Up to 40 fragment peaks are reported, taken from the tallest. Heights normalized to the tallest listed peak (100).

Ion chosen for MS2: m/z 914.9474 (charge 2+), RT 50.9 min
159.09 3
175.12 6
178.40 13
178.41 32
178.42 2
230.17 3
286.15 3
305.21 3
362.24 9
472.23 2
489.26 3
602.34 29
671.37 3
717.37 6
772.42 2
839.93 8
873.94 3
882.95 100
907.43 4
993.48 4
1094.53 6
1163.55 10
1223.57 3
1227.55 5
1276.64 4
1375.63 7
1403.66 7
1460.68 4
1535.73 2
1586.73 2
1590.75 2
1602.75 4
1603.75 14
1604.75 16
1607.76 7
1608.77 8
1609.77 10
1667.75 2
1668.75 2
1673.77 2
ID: [TMTpro]-GPM[Oxidation]ETFEDLWQR
Est. probability: 0.99
PTMs: a TMTpro tag on the N-terminus and oxidation on M3 | Chemical formula: C75[13C]7H122N18[15N]2O25S | Matched intensity: 59% | Bond coverage: 8 of 11 | Organism: Homo sapiens | Observed mass: 1827.880 Da
Peaks accounted for:
175.12 y1
489.26 y3
602.34 y4
717.37 y5
993.48 y7
1094.53 y8
1223.57 y9
362.24 b1
1227.55 b8
286.15 y2-NH3
472.23 y3-NH3
1403.66 y11-CH4SO
671.37 b4-CH4SO
772.42 b5-CH4SO
1163.55 b8-CH4SO
1276.64 b9-CH4SO
882.95 prec-CH4SO^2+
159.09 imm. W
305.21 intact tag

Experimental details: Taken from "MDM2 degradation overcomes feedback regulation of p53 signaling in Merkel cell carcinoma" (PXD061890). Species of origin: Homo sapiens. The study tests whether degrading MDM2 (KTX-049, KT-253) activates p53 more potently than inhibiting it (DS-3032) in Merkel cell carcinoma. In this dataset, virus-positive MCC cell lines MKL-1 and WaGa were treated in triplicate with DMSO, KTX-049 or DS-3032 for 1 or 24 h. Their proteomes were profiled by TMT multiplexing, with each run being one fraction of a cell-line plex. Digest: trypsin. Fragmentation was carried out by HCD, with Orbitrap Fusion Lumos as the instrument.